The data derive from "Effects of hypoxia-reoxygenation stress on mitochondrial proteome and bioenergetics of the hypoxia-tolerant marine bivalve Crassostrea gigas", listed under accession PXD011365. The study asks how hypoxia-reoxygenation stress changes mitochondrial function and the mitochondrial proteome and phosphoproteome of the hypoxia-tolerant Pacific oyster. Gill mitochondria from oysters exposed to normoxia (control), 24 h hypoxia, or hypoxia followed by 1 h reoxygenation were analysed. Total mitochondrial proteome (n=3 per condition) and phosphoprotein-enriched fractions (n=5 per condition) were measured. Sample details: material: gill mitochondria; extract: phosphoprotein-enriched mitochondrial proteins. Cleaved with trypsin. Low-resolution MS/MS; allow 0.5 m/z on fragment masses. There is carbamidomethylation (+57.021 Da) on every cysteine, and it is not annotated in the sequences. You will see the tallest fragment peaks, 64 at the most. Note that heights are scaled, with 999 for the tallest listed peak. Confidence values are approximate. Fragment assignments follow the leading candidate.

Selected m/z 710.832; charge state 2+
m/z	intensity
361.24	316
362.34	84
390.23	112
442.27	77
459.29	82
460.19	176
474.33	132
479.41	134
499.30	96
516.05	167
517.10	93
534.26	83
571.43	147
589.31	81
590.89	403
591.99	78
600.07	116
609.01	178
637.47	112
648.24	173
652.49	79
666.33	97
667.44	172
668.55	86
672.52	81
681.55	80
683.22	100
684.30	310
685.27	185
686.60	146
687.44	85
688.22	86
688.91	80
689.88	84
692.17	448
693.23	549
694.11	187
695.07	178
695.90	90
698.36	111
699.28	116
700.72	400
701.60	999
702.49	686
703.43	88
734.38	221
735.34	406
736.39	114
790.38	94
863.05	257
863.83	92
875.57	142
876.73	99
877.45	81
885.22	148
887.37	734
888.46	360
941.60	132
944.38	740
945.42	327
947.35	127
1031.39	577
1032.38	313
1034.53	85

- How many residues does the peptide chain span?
  Residue count: 13.

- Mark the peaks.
  361.24: y2 +WR; 474.33: y3 +I; 589.31: y4 +D; 790.38: y6 +SN; 887.37: y7 +P; 944.38: y8 +G; 1031.39: y9 +S; 609.01: y11(2+) +GQ; 637.47: y12(2+) +G; 390.23: b4; 534.26: b6 +SG; 947.35: b10; 459.29: b5-H2O; 460.19: b5-NH3; 701.60: precursor-H2O(2+); 362.34: y2 isotope; 888.46: y7 isotope; 945.42: y8 isotope; 1032.38: y9 isotope

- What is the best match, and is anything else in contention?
  FGGQSGPSNDIWR
Assignment confidence: 99%

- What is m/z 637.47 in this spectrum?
  m/z 637.47 corresponds to y12(2+), i.e. the last 12 residues (GGQSGPSNDIWR), charge 2+.